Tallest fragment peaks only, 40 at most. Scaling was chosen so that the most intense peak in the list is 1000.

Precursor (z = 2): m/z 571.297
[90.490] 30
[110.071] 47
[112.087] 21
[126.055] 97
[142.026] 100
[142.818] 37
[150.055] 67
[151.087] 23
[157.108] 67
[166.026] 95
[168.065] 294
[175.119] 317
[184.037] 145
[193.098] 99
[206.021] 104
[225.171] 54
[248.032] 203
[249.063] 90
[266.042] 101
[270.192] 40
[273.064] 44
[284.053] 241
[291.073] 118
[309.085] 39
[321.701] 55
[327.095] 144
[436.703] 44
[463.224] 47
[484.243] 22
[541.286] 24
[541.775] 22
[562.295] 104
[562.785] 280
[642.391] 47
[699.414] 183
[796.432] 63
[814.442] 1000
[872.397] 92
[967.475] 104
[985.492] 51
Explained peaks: y1+ (175.119), y7+ (872.397), y7++ (436.703), y8+ (985.492), b2+ (270.192), b8+ (967.475), b8++ (484.243), y1-H2O+ (157.108), precursor-H2O++ (562.295), precursor-NH3++ (562.785), immonium H (110.071), immonium R-NH3 (112.087)
ID: RLPFSHNDR
ID confidence: 90%
Lower-ranked matches: none close
Mods: none | Monoisotopic mass: 1140.5788 Da | Intensity explained: 25% | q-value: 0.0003 | Measured neutral mass: 1140.579 Da | Order taken from the database: P3-D8

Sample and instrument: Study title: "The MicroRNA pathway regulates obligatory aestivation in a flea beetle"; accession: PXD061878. The sample material stems from Psylliodes chrysocephalus. Sample details: material: whole body, adult females (pool of 4). The protease used was trypsin. The instrument was Q Exactive, and the fragmentation method was HCD.